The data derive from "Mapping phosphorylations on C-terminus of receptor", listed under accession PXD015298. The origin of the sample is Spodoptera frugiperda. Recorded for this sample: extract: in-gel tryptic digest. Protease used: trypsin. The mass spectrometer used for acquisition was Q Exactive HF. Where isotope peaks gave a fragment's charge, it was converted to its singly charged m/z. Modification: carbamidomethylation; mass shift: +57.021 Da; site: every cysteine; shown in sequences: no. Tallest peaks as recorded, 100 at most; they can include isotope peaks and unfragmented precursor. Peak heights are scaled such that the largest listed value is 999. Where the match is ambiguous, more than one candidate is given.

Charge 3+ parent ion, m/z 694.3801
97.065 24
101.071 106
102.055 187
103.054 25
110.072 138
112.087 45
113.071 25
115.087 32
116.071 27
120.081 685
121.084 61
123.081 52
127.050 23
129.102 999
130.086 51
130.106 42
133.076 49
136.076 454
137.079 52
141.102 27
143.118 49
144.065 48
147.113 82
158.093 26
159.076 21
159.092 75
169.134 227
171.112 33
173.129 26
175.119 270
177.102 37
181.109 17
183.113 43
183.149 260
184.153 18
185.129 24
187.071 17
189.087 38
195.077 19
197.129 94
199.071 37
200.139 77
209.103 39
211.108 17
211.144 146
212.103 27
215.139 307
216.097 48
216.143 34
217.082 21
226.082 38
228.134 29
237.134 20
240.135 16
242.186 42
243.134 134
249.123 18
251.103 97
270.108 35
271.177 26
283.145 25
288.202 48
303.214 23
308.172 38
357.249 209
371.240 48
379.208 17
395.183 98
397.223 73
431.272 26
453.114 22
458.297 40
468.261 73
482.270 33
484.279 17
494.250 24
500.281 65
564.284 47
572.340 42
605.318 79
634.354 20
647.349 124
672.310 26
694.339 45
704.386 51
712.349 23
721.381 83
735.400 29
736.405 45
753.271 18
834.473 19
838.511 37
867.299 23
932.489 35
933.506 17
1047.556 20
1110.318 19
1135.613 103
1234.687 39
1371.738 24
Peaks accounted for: 129.102: y1-18, 136.076: imm(Y), 215.139: a2, 357.249: y3, 102.055: imm(E), 110.072: imm(H), 243.134: b2, 101.071: imm(Q), 395.183: internal-WAH, 721.381: y13^2+, 147.113: y1, 605.318: internal-PIWAH, 159.092: imm(W), 397.223: internal-PIW, 468.261: y8^2+, 500.281: b9-18^2+, 137.079: imm(Y) M+1, 704.386: internal-PIWAHV, 130.086: y1-17, 736.405: y6 M+1, 572.340: y5, 130.106: y1-18 M+1, 242.186: y2-18, 458.297: y4, 308.172: internal-AHV, 216.143: a2 M+1, 735.400: y6, 494.250: internal-WAHV, 379.208: internal-AHVA
Candidate: IEPIWAHVAQSLYNTPIK picked at isotope +1 (confidence 0.90)
Intensity explained: 48%
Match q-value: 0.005
Precursor neutral mass: 2080.118 Da (M+1 peak)